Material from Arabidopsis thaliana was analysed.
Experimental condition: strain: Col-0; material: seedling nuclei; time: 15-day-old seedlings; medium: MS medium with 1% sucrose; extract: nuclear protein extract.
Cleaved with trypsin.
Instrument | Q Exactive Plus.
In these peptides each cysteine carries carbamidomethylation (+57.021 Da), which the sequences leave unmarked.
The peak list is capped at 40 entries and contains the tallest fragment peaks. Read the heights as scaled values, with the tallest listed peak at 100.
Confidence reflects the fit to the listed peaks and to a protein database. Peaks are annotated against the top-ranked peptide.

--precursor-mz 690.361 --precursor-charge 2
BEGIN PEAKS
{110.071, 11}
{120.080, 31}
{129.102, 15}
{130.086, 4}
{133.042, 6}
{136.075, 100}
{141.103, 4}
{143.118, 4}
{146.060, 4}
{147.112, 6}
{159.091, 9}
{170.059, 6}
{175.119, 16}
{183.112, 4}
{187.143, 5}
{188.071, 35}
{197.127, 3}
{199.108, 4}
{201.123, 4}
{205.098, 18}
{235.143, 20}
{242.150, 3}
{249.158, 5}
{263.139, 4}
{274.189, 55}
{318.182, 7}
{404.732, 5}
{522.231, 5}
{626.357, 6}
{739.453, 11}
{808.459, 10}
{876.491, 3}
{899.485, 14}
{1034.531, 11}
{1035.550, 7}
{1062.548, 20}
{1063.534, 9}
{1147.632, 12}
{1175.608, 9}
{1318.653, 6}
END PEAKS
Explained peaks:
- y1, 205.098
- y2, 318.182
- b6, 626.357
- b7, 739.453
- b8, 899.485
- b9, 1062.548
- b10, 1175.608
- a10, 1147.632
- imm. C(cam), 133.042
- imm. Y, 136.075
- imm. W, 159.091
Likeliest peptide: RIGGEILCYIW
Match probability: 0.99
Chemical formula: C64H98N16O16S; Calculated monoisotopic mass: 1378.7067 Da; Matched intensity: 41%; From protein: Small ribosomal subunit protein uS8c (rps8, P56801); Species: Arabidopsis thaliana; Order not fixed by the main ion series: R1-I6